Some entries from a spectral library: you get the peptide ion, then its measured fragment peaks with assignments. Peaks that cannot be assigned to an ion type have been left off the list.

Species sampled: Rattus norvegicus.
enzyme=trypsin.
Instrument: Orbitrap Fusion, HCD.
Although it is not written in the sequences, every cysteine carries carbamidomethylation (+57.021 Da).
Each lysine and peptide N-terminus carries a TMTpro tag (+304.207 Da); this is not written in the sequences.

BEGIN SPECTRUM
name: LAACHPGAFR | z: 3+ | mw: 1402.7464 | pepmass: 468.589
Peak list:
peak 120.081 / 14.8 <F immonium> | peak 155.081 / 15.8 <int(PG)> | peak 157.108 / 3.0 <y1-H2O> | peak 158.092 / 10.5 <y1-NH3> | peak 175.119 / 34.1 <y1> | peak 226.119 / 26.5 <int(PGA)> | peak 235.119 / 6.6 <int(HP)> | peak 274.153 / 5.2 <y5++> | peak 305.161 / 10.3 <y2-NH3> | peak 305.214 / 13.4 <tag ion> |
peak 322.187 / 4.5 <y2> | peak 373.187 / 7.7 <int(PGAF)> | peak 390.303 / 13.7 <a1> | peak 393.224 / 5.4 <y3> | peak 418.298 / 47.7 <b1> | peak 433.219 / 4.1 <y4-NH3> | peak 450.246 / 30.5 <y4> | peak 461.340 / 3.1 <a2> | peak 489.335 / 61.3 <b2> | peak 530.272 / 14.6 <y5-NH3> |
peak 532.378 / 4.8 <a3> | peak 547.298 / 100.0 <y5> | peak 560.372 / 53.2 <b3> | peak 684.358 / 5.0 <y6> | peak 692.407 / 15.9 <a4> | peak 720.403 / 18.3 <b4> | peak 844.388 / 3.5 <y7> | peak 915.424 / 5.0 <y8> | peak 986.462 / 5.1 <y9> | peak 987.464 / 5.2 <y9 13C>
END SPECTRUM
ID confidence: near certain, 99%

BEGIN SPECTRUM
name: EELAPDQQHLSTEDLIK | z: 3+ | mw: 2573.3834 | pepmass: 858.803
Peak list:
peak 213.087 / 7.8 <int(PD)> | peak 223.155 / 7.5 <int(HL-CO)> | peak 251.150 / 11.3 <int(HL)> | peak 257.124 / 3.3 <int(QQ)> | peak 305.214 / 11.0 <tag ion> | peak 341.145 / 17.1 <int(PDQ)> | peak 379.208 / 2.9 <int(QHL)> | peak 406.262 / 4.0 <a1> | peak 434.257 / 15.9 <b1> | peak 451.320 / 56.4 <y1> |
peak 469.204 / 14.1 <int(PDQQ)> | peak 535.305 / 3.7 <a2> | peak 563.299 / 28.4 <b2> | peak 564.404 / 20.2 <y2> | peak 606.263 / 4.7 <int(PDQQH)> | peak 648.389 / 6.5 <a3> | peak 668.333 / 2.7 <b9-NH3++> | peak 676.384 / 44.4 <b3> | peak 676.842 / 8.4 <b9++> | peak 677.488 / 18.0 <y3> |
peak 719.348 / 4.0 <int(PDQQHL)> | peak 719.425 / 4.9 <a4> | peak 733.386 / 4.1 <b10++> | peak 747.421 / 100.0 <b4> | peak 792.515 / 8.5 <y4> | peak 921.557 / 4.7 <y5> | peak 949.455 / 2.6 <b14++> | peak 959.500 / 19.5 <b6> | peak 1022.605 / 5.3 <y6> | peak 1087.559 / 10.1 <b7> |
peak 1109.637 / 15.5 <y7> | peak 1187.615 / 2.5 <a8> | peak 1215.617 / 18.6 <b8> | peak 1222.719 / 4.0 <y8>
END SPECTRUM
ID confidence: near certain, 99%

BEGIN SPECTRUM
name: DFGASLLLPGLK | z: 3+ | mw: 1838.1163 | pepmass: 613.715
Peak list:
peak 155.082 / 36.8 <int(PG)> | peak 305.215 / 9.9 <tag ion> | peak 359.744 / 31.6 <y4++> | peak 420.242 / 27.5 <b1> | peak 451.321 / 49.9 <y1> | peak 564.405 / 21.5 <y2> | peak 567.311 / 17.1 <b2> | peak 621.427 / 47.6 <y3> | peak 624.332 / 29.2 <b3> | peak 695.369 / 23.2 <b4> |
peak 718.479 / 82.6 <y4> | peak 754.406 / 8.8 <a5> | peak 764.391 / 89.2 <b5-H2O> | peak 782.401 / 100.0 <b5> | peak 867.489 / 8.8 <a6> | peak 877.473 / 29.2 <b6-H2O> | peak 895.486 / 51.9 <b6> | peak 1008.566 / 6.8 <b7>
END SPECTRUM
ID confidence: near certain, 99%

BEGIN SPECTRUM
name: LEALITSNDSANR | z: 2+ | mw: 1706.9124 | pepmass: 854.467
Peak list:
peak 158.092 / 5.7 <y1-NH3> | peak 159.076 / 2.5 <int(SA)> | peak 175.119 / 22.6 <y1> | peak 272.135 / 10.5 <y2-NH3> | peak 289.162 / 2.6 <y2> | peak 305.214 / 17.6 <tag ion> | peak 317.109 / 2.3 <int(SND)> | peak 360.199 / 4.7 <y3> | peak 390.303 / 18.9 <a1> | peak 418.157 / 3.3 <int(TSND)> |
peak 418.298 / 30.8 <b1> | peak 429.220 / 4.9 <y4-H2O> | peak 430.205 / 7.8 <y4-NH3> | peak 447.231 / 100.0 <y4> | peak 519.347 / 3.9 <a2> | peak 545.230 / 2.1 <y5-NH3> | peak 547.341 / 22.6 <b2> | peak 562.258 / 3.4 <y5> | peak 590.383 / 3.1 <a3> | peak 618.378 / 32.6 <b3> |
peak 659.275 / 4.0 <y6-NH3> | peak 676.300 / 2.4 <y6> | peak 703.468 / 4.6 <a4> | peak 731.462 / 28.3 <b4> | peak 763.333 / 5.8 <y7> | peak 844.546 / 10.8 <b5> | peak 845.955 / 2.2 <p-NH3++> | peak 864.381 / 8.5 <y8> | peak 945.592 / 2.7 <b6> | peak 977.464 / 8.9 <y9> |
peak 1090.548 / 6.8 <y10> | peak 1144.557 / 2.3 <y11-NH3> | peak 1161.584 / 12.7 <y11> | peak 1272.614 / 3.2 <y12-H2O> | peak 1290.628 / 9.0 <y12>
END SPECTRUM
ID confidence: near certain, 99%

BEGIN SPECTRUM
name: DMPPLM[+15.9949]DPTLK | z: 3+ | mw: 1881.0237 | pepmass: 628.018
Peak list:
peak 171.113 / 8.7 <int(PT-CO)> | peak 181.098 / 6.1 <int(PT-H2O)> | peak 183.150 / 3.1 <int(PL-CO)> | peak 185.093 / 2.4 <int(DP-CO)> | peak 199.108 / 4.9 <int(PT)> | peak 211.145 / 1.8 <int(PL)> | peak 213.087 / 1.8 <int(DP)> | peak 263.070 / 4.8 <int(M[+15.9949]D)> | peak 296.125 / 4.3 <int(DPT-H2O)> | peak 305.215 / 7.0 <tag ion> |
peak 308.197 / 1.7 <int(PPL)> | peak 314.135 / 2.4 <int(DPT)> | peak 358.180 / 1.5 <int(PLM[+15.9949])> | peak 381.756 / 2.3 <y4++> | peak 420.242 / 56.2 <b1> | peak 451.321 / 41.2 <y1> | peak 455.233 / 2.4 <int(PPLM[+15.9949])> | peak 473.208 / 2.4 <int(PLM[+15.9949]D)> | peak 523.288 / 9.9 <a2> | peak 551.283 / 100.0 <b2> |
peak 564.406 / 21.1 <y2> | peak 570.261 / 4.5 <int(PPLM[+15.9949]D)> | peak 647.443 / 1.8 <y3-H2O> | peak 648.336 / 9.2 <b3> | peak 665.454 / 12.5 <y3> | peak 744.496 / 1.9 <y4-H2O> | peak 762.506 / 17.8 <y4> | peak 830.478 / 5.4 <a5> | peak 858.473 / 7.6 <b5> | peak 877.533 / 2.3 <y5> |
peak 1056.540 / 2.2 <b7-CH4SO>
END SPECTRUM
ID confidence: near certain, 99%